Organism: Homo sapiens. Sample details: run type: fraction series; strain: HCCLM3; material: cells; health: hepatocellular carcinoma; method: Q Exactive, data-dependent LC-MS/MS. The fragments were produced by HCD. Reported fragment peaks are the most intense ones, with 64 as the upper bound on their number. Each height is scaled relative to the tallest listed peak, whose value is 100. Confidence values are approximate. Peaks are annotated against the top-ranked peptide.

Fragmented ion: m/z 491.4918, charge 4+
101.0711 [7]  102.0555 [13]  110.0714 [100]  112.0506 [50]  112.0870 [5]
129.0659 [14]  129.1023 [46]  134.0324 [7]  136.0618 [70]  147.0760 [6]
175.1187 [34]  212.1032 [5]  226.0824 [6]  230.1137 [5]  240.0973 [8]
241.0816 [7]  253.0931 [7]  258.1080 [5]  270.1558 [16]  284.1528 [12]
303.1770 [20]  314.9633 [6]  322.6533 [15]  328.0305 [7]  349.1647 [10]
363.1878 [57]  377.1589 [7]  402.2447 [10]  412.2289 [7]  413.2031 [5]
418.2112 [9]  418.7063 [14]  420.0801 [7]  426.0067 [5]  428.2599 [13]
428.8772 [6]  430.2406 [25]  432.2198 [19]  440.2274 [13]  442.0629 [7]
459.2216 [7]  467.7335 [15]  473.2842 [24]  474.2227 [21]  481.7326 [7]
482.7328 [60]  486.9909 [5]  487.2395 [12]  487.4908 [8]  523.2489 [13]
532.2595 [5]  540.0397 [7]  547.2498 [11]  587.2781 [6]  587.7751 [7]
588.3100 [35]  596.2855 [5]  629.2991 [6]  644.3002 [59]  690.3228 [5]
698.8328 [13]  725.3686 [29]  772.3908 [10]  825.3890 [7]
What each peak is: y1 175.12 | y2 303.18 | y3 432.22 | y4 547.25 | y5 644.30 | y5(2+) 322.65 | y6 772.39 | y10(3+) 418.21 | y12(2+) 698.83 | b4 430.24 | b5(2+) 284.15 | b8 825.39 | b8(2+) 413.20 | b9(2+) 481.73 | b10(2+) 532.26 | b11(2+) 596.29 | y12-NH3(2+) 690.32 | b4-H2O 412.23 | b10-H2O(2+) 523.25 | b11-H2O(2+) 587.28 | b11-NH3(2+) 587.78 | a4 402.24 | precursor-H2O(4+) 486.99 | precursor-NH3(4+) 487.24 | immonium Q 101.07 | immonium E 102.06 | immonium H 110.07 | immonium R-NH3 112.09 | precursor-NH3(4+)+i 487.49
Assignment: RSVSHGSNHTQKPDEQR
Est. probability: 99%
PTMs: none
Cleavages seen: 12 of 16
Protein match: Protein PRRC2C (PRRC2C, Q9Y520)